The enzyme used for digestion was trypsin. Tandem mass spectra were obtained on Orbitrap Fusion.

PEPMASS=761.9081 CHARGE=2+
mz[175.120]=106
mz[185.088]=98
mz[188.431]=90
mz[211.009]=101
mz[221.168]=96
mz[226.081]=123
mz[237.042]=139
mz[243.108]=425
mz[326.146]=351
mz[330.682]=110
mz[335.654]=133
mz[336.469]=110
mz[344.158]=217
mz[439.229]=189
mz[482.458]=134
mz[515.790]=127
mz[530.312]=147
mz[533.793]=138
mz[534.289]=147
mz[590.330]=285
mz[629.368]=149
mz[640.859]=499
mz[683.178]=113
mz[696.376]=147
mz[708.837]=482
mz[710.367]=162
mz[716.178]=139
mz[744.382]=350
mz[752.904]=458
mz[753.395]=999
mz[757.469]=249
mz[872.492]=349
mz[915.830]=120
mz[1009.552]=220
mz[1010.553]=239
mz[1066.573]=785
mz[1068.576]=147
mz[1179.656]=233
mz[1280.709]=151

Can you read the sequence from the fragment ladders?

The precursor appears at m/z 761.9081 with charge 2+; its neutral mass is 1521.802 Da.

y series read C-terminus first; origin at water plus a proton (19.018):
y1 175.120: +156.102 = R
y(n) 530.312: +355.192 = residues not identified by this step
y(n) 629.368: +99.056 = V
y(n) 757.469: +128.101 = K
y(n) 872.492: +115.023 = D
y(n) 1009.552: +137.060 = H
y(n) 1066.573: +57.021 = G
y(n) 1179.656: +113.083 = L/I
y(n) 1280.709: +101.053 = T
Last y ion to whole peptide (MH+): 242.10 = a gap that could be N + Q

b series read N-terminus first; origin at a proton (1.007):
b2 243.108: +242.101 = a gap that could be N + Q
b3 344.158: +101.050 = T

Reading, N- to C-terminus: (242.101 Da)TLGHDKV(355.192 Da)R (unresolved stretches are given as masses). L stands for leucine or isoleucine, which have the same mass.

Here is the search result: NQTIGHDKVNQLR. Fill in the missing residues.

NQ weighs 242.102, for the gap of 242.101.
NQL weighs 355.186, for the gap of 355.192.
Peptide mass: 1521.801 Da (calculated).

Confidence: 0.99
Peak labels: y1 (175.120), y4 (530.312), y5 (629.368), y6 (757.469), y7 (872.492), y8 (1009.552), y9 (1066.573), y9^2 (533.793), y10 (1179.656), y10^2 (590.330), y11 (1280.709), y11^2 (640.859), b2 (243.108), b3 (344.158), y12-NH3^2 (696.376), b2-NH3 (226.081), b3-H2O (326.146), b4-H2O (439.229), p-H2O^2 (752.904), p-NH3^2 (753.395), y8 13C (1010.553)